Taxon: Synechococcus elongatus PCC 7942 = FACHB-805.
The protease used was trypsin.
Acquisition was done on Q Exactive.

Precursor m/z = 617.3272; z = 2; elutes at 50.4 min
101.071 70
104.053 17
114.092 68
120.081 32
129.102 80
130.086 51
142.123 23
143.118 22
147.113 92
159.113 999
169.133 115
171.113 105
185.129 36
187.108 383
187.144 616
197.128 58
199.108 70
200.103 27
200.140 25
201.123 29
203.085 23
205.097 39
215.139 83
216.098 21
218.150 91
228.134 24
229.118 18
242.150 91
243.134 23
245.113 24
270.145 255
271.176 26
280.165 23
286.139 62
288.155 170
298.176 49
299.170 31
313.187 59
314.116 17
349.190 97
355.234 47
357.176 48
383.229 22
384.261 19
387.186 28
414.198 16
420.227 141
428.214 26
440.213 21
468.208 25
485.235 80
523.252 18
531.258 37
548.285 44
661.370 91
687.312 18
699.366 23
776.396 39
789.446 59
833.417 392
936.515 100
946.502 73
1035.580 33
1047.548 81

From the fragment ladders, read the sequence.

Charge 2+ and m/z 617.3272 put the neutral mass of the precursor at 1232.640 Da.

y ions read from the C-terminal end; the starting point is water plus a proton (19.018):
y1 147.113: +128.095 = K
y2 218.150: +71.037 = A
y3 349.190: +131.040 = M
y4 420.227: +71.037 = A
y5 548.285: +128.058 = Q
y6 661.370: +113.085 = L/I
y7 776.396: +115.026 = D
y8 833.417: +57.021 = G
y9 946.502: +113.085 = L/I
y10 1047.548: +101.046 = T
The gap from the last y ion to the whole peptide (MH+) is 186.10, which corresponds to maybe W, or S + V; order not shown

b fragments, read from the N-terminus, starting with one proton (1.007):
b2 187.108: +186.101 = maybe S + V; order not shown
b3 288.155: +101.047 = T

The steps fix [186.101 Da]TLGDLQAMAK, where a mass stands for residues that they leave open. Mass does not tell L from I, so L stands for either.

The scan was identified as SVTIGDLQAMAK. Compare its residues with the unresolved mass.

186.101 = SV (calculated 186.100)
The peptide's calculated mass is 1232.643 Da.

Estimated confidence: near certain
Peak identities: 147.113: y1+ +K | 218.150: y2+ +A | 349.190: y3+ +M | 420.227: y4+ +A | 548.285: y5+ +Q | 661.370: y6+ +L | 776.396: y7+ +D | 833.417: y8+ +G | 946.502: y9+ +I | 1047.548: y10+ +T | 187.108: b2+ +SV | 288.155: b3+ +T | 129.102: y1-H2O+ | 130.086: y1-NH3+ | 200.140: y2-H2O+ | 201.123: y2-NH3+ | 531.258: y5-NH3+ | 270.145: b3-H2O+ | 383.229: b4-H2O+ | 159.113: a2+ | 143.118: int. IG-CO | 171.113: int. IG | 187.144: int. TI-CO | 197.128: int. TI-H2O | 200.103: int. QA | 203.085: int. AM | 215.139: int. TI | 229.118: int. DL | 242.150: int. LQ | 286.139: int. IGD | 313.187: int. LQA | 357.176: int. DLQ | 387.186: int. TIGD | 414.198: int. GDLQ | 428.214: int. DLQA | 101.071: immonium Q | 104.053: immonium M
Another precursor seems to contribute: TPVFGGSTGGLLK [z=2] - 199.108: b2+ | 298.176: b3+ | 789.446: y9+ | 936.515: y10+ | 1035.580: y11+